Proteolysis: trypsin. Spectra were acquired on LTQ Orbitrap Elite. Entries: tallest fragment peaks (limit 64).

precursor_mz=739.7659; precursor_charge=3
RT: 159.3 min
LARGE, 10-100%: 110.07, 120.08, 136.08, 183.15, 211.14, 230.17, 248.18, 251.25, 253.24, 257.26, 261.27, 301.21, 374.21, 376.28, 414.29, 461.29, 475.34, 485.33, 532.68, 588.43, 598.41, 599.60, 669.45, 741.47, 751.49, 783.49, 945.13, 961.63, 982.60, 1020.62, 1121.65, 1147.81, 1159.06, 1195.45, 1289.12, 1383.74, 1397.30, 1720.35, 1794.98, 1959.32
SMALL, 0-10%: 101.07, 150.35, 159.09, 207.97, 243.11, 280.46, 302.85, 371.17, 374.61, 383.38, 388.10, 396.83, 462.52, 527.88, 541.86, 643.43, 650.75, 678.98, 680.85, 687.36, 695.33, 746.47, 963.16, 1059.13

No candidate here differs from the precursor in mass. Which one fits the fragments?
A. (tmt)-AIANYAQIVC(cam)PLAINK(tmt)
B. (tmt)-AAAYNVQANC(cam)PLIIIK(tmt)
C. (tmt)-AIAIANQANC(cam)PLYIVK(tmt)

C. Match counts for b and y ions: 4 for A, 2 for B and 13 for C.

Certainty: high
Assignments: 376.28 y1 +K(tmt), 475.34 y2 +V, 588.43 y3 +I, 751.49 y4 +Y, 961.63 y6 +PL, 1121.65 y7 +C(cam), 301.21 b1 +(tmt)-A, 414.29 b2 +I, 485.33 b3 +A, 598.41 b4 +I, 669.45 b5 +A, 783.49 b6 +N, 982.60 b8 +QA, 371.17 int(C(cam)PL), 374.21 int(PLY), 101.07 immonium Q, 136.08 immonium Y, 230.17 whole tag